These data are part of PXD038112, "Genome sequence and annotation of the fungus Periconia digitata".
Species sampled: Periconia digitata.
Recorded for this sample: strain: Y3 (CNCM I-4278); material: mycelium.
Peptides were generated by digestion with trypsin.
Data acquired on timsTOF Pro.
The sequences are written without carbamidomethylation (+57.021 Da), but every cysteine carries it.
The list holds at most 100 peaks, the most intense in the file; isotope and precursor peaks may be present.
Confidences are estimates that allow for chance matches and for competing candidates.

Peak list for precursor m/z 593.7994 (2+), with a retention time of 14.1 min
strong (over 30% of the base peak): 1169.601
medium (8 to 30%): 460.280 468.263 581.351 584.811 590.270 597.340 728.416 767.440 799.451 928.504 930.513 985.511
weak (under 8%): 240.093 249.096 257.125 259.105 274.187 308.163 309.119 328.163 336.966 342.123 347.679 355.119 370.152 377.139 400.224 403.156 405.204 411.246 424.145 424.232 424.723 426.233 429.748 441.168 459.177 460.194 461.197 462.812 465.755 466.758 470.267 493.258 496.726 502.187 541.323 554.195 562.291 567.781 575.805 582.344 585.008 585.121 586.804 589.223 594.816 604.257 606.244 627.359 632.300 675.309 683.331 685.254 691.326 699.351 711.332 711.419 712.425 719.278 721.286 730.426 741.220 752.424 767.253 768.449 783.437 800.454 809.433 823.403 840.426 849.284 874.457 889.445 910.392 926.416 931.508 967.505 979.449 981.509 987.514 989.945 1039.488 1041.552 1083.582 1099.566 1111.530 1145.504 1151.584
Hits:
1. SNGEAFLGHVR (prob. 99%)
Precursor mass error: -4.1 ppm
Share of listed intensity explained: 27%
Bond coverage: 9 of 10
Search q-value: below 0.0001
Neutral mass: 1185.584 Da
Peak assignments: b3 259.105; y2 274.187; y7 2+ 400.224; y3 411.246; b5-H2O 441.168; b5 459.177; y4 468.263; y9 2+ 493.258; y5 581.351; b6-NH3 589.223; b6 606.244; y6 728.416; y7 799.451; y7 M+1 800.454; y8 928.504; y9-H2O 967.505; y9 985.511; y10 1099.566